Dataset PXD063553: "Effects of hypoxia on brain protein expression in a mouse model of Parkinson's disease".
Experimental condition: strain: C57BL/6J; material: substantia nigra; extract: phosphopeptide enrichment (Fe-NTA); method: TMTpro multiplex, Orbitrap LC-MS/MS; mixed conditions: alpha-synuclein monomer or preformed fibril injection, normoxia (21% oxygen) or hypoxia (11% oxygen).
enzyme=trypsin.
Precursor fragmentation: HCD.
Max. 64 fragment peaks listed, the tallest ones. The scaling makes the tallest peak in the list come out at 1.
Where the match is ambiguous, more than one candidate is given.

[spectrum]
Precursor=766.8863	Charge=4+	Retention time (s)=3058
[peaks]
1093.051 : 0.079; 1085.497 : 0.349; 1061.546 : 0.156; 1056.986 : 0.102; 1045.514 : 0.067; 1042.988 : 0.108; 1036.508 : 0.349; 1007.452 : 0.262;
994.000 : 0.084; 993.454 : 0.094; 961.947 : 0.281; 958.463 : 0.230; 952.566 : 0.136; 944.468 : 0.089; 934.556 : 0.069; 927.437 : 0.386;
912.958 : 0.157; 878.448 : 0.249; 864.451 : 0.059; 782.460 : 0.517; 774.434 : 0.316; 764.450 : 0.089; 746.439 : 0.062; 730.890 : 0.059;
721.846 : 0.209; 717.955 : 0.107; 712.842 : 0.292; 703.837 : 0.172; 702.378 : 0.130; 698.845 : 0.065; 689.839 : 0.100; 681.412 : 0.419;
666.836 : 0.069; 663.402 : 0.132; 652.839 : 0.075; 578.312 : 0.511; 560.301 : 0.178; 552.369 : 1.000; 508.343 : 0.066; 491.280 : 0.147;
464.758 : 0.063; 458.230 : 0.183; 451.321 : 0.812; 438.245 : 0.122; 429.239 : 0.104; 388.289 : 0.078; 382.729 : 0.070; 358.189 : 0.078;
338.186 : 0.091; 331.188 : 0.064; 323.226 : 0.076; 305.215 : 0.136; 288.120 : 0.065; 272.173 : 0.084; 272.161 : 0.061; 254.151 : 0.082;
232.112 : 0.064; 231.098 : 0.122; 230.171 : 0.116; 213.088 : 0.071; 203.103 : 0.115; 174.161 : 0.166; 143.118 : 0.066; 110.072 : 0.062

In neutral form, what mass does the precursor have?
3063.516 Da, calculated as (m/z − 1.00728) × 4.

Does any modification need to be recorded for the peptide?
Modified: yes (a TMTpro tag on the N-terminus, phosphorylation on S13, carbamidomethylation on C16 and a TMTpro tag on K23).

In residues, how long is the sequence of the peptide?
A total of 23 residues.

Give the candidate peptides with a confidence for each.
[+304.2071]-GESPVTADVSRGS[+79.9663]PEC[+57.0215]VGLTETK[+304.2071]
Reliability: near certain
Alternative assignments: none

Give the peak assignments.
451.321: y1 +K[+304.2071] | 552.369: y2 +T | 681.412: y3 +E | 782.460: y4 +T | 952.566: y6 +GL | 491.280: b2 +[+304.2071]-GE | 578.312: b3 +S | 774.434: b5 +PV | 1061.546: b8 +TAD | 702.378: b11 2+ +VSR | 730.890: b12 2+ +G | 927.437: b15 2+ +S[+79.9663]PE | 1007.452: b16 2+ +C[+57.0215] | 1056.986: b17 2+ +V | 1085.497: b18 2+ +G | 663.402: y3-H2O | 764.450: y4-H2O | 382.729: y4-H2O 2+ | 934.556: y6-H2O | 560.301: b3-H2O | 878.448: b15-H3PO4 2+ | 958.463: b16-H3PO4 2+ | 1036.508: b18-H3PO4 2+ | 1093.051: b19-H3PO4 2+ | 746.439: a5 | 203.103: int TE-CO | 213.088: int TE-H2O | 231.098: int TE | 254.151: int VTA-H2O | 272.161: int VTA | 288.120: int TAD | 305.215: whole tag

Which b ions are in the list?
b2, b3, b5, b8, b11, b12, b15, b16, b17 and b18.

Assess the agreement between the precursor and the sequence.
Theoretical m/z 766.8843; mass error +2.6 ppm.